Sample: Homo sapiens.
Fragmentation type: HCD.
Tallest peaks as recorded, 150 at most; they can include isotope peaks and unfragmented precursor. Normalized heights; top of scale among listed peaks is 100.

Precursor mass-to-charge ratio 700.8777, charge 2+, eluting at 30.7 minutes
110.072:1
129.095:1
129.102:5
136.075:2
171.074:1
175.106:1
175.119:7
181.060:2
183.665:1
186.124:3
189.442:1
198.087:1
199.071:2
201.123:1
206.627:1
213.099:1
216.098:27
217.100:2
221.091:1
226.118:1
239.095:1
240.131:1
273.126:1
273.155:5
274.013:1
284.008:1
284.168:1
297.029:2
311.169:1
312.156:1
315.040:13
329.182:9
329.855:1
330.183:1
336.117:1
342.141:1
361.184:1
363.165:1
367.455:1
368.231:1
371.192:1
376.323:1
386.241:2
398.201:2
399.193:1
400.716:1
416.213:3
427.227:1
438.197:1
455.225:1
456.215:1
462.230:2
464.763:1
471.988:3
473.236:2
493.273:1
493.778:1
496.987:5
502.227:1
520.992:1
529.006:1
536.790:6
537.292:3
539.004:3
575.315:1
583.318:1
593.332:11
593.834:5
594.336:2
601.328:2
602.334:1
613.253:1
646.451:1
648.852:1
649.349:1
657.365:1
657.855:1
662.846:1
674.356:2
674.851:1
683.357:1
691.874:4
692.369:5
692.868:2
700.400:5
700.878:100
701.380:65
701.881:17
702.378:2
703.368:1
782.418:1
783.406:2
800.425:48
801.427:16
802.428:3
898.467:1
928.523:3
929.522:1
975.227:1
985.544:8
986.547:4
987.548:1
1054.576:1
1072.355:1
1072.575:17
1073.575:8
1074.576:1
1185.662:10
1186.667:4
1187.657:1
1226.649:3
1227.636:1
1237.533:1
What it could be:
1. SQLSGKPQLTADR (confidence 0.99)
Formula: C58H101N19O21
Calculated monoisotopic mass: 1399.7419 Da
Matched intensity: 87%
Bond coverage: 11 of 12
Protein: Golgi-associated RAB2 interactor protein 1A (GARIN1A, Q6NXP2)
Protein positions: 233-245
Species: Homo sapiens
Order not fixed by the main ion series: A11-D12
Peak assignments: y1 (175.119), GK internal (186.124), b2-H2O (198.087), b2-NH3 (199.071), LS internal (201.123), b2 (216.098), b2 M+1 (217.100), PQ internal (226.118), SGK internal (273.155), b3-H2O (311.169), b3-NH3 (312.156), b3 (329.182), b3 M+1 (330.183), y3 (361.184), LSGK internal (386.241), b4-H2O (398.201), y7++ (400.716), b4 (416.213), b5-H2O (455.225), y4 (462.230), y8++ (464.763), b5 (473.236), y9++ (493.273), y9++ M+1 (493.778), y10++ (536.790), y10++ M+1 (537.292), y5 (575.315), b6-H2O (583.318), y11++ (593.332), y11++ M+1 (593.834), y11++ M+2 (594.336), b6 (601.328), b6 M+1 (602.334), y12-NH3++ (648.852), y12-NH3++ M+1 (649.349), y12++ (657.365), prec-H2O++ (691.874), prec-NH3++ (692.369), prec-NH3++ M+1 (692.868), prec++ (700.878), prec++ M+1 (701.380), prec++ M+2 (701.881), prec++ M+3 (702.378), y6 (703.368), y7-H2O (782.418), y7-NH3 (783.406), y7 (800.425), y7 M+1 (801.427), y7 M+2 (802.428), y8 (928.523), y8 M+1 (929.522), y9 (985.544), y9 M+1 (986.547), y9 M+2 (987.548), y10-H2O (1054.576), y10 (1072.575), y10 M+1 (1073.575), y10 M+2 (1074.576), y11 (1185.662), y11 M+1 (1186.667), b12 (1226.649)